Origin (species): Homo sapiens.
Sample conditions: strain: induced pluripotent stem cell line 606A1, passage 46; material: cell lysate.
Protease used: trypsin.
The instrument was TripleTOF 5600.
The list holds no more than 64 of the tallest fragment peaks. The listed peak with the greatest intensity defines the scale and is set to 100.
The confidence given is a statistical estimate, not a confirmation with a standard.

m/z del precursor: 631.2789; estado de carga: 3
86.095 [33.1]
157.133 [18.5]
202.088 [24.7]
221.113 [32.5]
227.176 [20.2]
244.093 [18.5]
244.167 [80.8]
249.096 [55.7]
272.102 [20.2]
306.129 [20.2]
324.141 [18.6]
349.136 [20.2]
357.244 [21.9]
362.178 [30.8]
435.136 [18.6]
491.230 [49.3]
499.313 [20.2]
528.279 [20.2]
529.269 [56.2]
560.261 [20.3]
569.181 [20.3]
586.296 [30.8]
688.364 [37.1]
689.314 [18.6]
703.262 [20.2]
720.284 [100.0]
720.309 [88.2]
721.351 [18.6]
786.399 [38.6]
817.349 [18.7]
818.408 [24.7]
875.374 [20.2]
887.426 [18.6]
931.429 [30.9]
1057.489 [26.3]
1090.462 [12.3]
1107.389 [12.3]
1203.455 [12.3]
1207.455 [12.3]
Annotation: 244.167 y2 +PK, 357.244 y3 +I, 688.364 y6 +DTD, 931.429 y8 +NE, 249.096 b2 +(pyro)-QH, 362.178 b3 +L, 491.230 b4 +E, 720.284 b6 +ND, 817.349 b7 +P, 1057.489 y10-H2O, 703.262 b6-NH3, 244.093 internal EN, 86.095 immonium L/I
Best hit: (pyro)-QHLENDPGSNEDTDIPK
Assignment confidence: high, 99%
Mods: cyclisation to pyroglutamate on the N-terminus | Molecular formula: C78H118N22O33 | Cleavages seen: 9 of 16 | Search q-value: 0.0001 | Measured neutral mass: 1890.815 Da